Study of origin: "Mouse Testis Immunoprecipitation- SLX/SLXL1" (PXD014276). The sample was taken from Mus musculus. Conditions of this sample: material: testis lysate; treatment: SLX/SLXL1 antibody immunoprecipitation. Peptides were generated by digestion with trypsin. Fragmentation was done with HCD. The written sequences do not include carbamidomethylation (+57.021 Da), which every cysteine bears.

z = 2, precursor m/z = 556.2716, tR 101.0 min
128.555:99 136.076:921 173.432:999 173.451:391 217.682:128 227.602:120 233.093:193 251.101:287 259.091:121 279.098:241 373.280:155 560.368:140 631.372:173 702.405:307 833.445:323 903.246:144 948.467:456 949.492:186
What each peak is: 373.280 [y3 +LLK] | 631.372 [y5 +EE] | 702.405 [y6 +A] | 833.445 [y7 +M] | 948.467 [y8 +D] | 279.098 [b2 +YD] | 251.101 [a2] | 259.091 [int. EE] | 136.076 [immonium Y]
Leading candidate: YDMAEELLK
Match probability: 99%
Modified residues: none; Monoisotopic mass: 1110.5267 Da; Precursor mass error: +1.7 ppm; Source protein: Tetratricopeptide repeat protein 21B (Ttc21b, Q0HA38); Protein positions: 1212-1220; Precursor neutral mass: 1110.529 Da